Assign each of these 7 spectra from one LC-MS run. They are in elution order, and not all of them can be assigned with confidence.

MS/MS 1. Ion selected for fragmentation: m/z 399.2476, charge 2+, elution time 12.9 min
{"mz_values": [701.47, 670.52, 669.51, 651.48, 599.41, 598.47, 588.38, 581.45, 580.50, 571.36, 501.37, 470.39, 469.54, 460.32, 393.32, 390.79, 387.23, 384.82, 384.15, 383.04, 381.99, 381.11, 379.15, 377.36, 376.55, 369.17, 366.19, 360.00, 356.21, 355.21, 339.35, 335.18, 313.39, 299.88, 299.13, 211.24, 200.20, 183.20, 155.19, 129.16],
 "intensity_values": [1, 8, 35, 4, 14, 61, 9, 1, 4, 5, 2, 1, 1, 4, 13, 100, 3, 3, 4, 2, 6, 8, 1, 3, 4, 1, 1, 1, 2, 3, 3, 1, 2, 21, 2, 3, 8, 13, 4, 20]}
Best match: KAPPVASK
Certainty: confident
Mods: none; Calculated mass: 796.4807 Da; Precursor error: -0.1 ppm; Backbone bonds with an ion: 3 of 7; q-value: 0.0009; Species: Mus musculus; Measured neutral mass: 796.481 Da; Order not shown by the fragments: P4-K8
Peaks accounted for: 501.37 (y5), 598.47 (y6), 299.88 (y6++), 669.51 (y7), 200.20 (b2), 129.16 (y1-H2O), 387.23 (y4-NH3), 580.50 (y6-H2O), 183.20 (b2-NH3), 599.41 (y6 isotope), 670.52 (y7 isotope)

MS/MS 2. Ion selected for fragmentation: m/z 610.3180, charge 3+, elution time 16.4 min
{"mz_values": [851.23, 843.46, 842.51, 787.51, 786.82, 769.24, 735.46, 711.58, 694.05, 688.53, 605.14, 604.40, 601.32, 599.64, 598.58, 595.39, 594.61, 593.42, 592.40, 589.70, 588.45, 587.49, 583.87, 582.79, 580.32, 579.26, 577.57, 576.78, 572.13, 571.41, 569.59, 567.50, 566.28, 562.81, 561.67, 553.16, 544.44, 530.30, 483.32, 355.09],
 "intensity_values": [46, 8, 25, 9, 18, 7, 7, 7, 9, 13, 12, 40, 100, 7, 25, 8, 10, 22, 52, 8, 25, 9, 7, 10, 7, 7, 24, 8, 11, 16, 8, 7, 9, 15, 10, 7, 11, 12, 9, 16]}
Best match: KQSVSGTPEENAASAKPK
Certainty: probable
Mods: none; Calculated mass: 1827.9327 Da; Precursor error: -0.3 ppm; Backbone bonds with an ion: 5 of 17; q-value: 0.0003; Species: Mus musculus; Measured neutral mass: 1827.932 Da; Order not shown by the fragments: Q2-G6, P8-N11, A13-K18
Peaks accounted for: 601.32 (y6), 571.41 (y11++), 851.23 (y17++), 587.49 (b6), 688.53 (b7), 579.26 (b11++), 530.30 (b5 or y5), 694.05 (y14++ or b14++), 604.40 (prec-H2O+++)

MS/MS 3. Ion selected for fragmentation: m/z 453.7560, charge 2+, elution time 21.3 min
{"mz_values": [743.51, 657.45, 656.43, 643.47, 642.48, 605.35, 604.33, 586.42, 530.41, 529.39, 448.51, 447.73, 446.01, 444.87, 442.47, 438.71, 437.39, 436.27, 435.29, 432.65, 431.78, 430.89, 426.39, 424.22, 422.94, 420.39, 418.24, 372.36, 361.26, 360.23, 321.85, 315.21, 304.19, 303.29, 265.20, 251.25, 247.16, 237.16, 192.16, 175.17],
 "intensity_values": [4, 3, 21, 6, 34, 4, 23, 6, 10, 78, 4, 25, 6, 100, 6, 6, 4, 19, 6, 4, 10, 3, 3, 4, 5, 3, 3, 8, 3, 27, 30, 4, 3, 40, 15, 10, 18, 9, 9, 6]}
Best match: YTLPEKR
Certainty: confident
Mods: none; Calculated mass: 905.4971 Da; Precursor error: +0.4 ppm; Backbone bonds with an ion: 5 of 6; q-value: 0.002; Species: Mus musculus; Measured neutral mass: 905.497 Da; Order not shown by the fragments: P4-E5
Peaks accounted for: 175.17 (y1), 303.29 (y2), 529.39 (y4), 642.48 (y5), 321.85 (y5++), 743.51 (y6), 372.36 (y6++), 265.20 (b2), 604.33 (b5), 247.16 (b2-H2O), 360.23 (b3-H2O), 586.42 (b5-H2O), 237.16 (a2), 444.87 (prec-H2O++), 530.41 (y4 isotope), 605.35 (b5 isotope), 643.47 (y5 isotope)

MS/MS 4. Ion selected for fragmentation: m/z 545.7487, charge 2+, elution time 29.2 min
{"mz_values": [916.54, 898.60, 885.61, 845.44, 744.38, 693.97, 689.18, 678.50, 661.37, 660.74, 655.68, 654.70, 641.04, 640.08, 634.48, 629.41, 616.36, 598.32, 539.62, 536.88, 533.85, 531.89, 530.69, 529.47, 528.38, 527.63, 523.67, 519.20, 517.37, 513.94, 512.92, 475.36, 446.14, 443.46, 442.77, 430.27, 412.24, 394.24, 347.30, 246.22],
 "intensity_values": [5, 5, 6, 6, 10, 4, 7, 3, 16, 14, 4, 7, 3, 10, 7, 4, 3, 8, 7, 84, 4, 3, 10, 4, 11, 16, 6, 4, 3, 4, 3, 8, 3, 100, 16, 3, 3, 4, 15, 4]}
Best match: [-17.0265]-QGSSSWQTAR
Certainty: confident
Mods: cyclisation to pyroglutamate on the N-terminus; Calculated mass: 1089.4839 Da; Precursor error: -1.0 ppm; Backbone bonds with an ion: 5 of 9; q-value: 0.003; Species: Mus musculus; Measured neutral mass: 1089.483 Da; Order not shown by the fragments: Q1-S5
Peaks accounted for: 246.22 (y2), 347.30 (y3), 475.36 (y4), 661.37 (y5), 430.27 (b5), 616.36 (b6), 744.38 (b7), 845.44 (b8), 916.54 (b9), 412.24 (b5-H2O), 598.32 (b6-H2O), 536.88 (prec-H2O++)

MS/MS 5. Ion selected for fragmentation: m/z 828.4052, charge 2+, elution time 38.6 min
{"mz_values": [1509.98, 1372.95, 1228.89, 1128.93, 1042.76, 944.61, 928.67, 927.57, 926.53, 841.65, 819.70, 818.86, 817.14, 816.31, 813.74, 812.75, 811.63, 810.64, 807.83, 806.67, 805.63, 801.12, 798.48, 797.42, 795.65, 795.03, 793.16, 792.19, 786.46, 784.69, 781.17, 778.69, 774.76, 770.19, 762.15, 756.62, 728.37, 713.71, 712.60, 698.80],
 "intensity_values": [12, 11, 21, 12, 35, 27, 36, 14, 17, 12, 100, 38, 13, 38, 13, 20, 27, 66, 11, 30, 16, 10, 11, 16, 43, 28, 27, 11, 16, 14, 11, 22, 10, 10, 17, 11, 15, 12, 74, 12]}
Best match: APDGSWNSEPQQVIK
Certainty: confident
Mods: none; Calculated mass: 1654.7951 Da; Precursor error: +0.5 ppm; Backbone bonds with an ion: 8 of 14; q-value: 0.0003; Species: Mus musculus; Measured neutral mass: 1654.796 Da; Order not shown by the fragments: P2-D3, G4-S5, P10-I14
Peaks accounted for: 712.60 (y6), 841.65 (y7), 928.67 (y8), 1042.76 (y9), 1228.89 (y10), 1372.95 (y12), 793.16 (y14++), 728.37 (b7), 944.61 (b9), 1509.98 (b14), 797.42 (b8-H2O), 926.53 (b9-H2O), 819.70 (prec-H2O++), 713.71 (y6 isotope)

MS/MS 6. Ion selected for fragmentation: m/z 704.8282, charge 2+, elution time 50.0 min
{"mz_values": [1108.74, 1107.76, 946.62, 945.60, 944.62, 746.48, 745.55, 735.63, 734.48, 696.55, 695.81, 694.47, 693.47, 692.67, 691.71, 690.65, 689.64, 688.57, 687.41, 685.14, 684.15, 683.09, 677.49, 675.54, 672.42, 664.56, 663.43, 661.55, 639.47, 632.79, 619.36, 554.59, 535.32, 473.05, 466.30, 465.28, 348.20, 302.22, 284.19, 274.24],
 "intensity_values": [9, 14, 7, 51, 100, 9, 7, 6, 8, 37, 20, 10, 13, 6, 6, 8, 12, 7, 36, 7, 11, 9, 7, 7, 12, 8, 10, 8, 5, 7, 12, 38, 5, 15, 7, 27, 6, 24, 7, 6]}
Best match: DWYPLAQDTGSR
Certainty: probable
Mods: none; Calculated mass: 1407.6419 Da; Precursor error: -0.0 ppm; Backbone bonds with an ion: 5 of 11; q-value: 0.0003; Species: Mus musculus; Measured neutral mass: 1407.642 Da; Order not shown by the fragments: D1-W2, P4-L5, D8-R12
Peaks accounted for: 535.32 (y5), 663.43 (y6), 734.48 (y7), 944.62 (y9), 473.05 (y9++), 1107.76 (y10), 554.59 (y10++), 302.22 (b2), 465.28 (b3), 675.54 (b5), 746.48 (b6), 284.19 (b2-H2O), 274.24 (a2), 695.81 (prec-H2O++), 466.30 (b3 isotope), 945.60 (y9 isotope), 1108.74 (y10 isotope)

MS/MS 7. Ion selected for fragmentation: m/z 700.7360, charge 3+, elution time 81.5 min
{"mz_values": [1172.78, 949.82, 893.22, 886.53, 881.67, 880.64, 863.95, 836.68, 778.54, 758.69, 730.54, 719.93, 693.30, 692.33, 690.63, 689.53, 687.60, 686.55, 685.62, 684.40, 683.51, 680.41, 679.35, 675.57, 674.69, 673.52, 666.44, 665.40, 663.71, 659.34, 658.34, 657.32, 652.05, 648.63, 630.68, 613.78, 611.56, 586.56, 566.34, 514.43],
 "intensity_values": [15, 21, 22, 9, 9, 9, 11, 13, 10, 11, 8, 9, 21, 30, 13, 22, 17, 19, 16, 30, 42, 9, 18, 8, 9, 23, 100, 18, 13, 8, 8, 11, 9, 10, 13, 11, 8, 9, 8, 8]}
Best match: LIAQIVASDPVLYSEAILGK
Certainty: possible
Measured neutral mass: 2099.186 Da
Peaks accounted for: 880.64 (y8), 778.54 (b8-H2O), 683.51 (b13-H2O++), 692.33 (b13++ or b7-NH3)

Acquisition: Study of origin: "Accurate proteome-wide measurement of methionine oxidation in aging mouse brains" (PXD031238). The sample comes from Mus musculus. Recorded for this sample: strain: C57BL/6; material: brain cortex. For digestion, trypsin was used. Instrument: Orbitrap Fusion Lumos, CID. Low-resolution MS/MS; allow 0.5 m/z on fragment masses.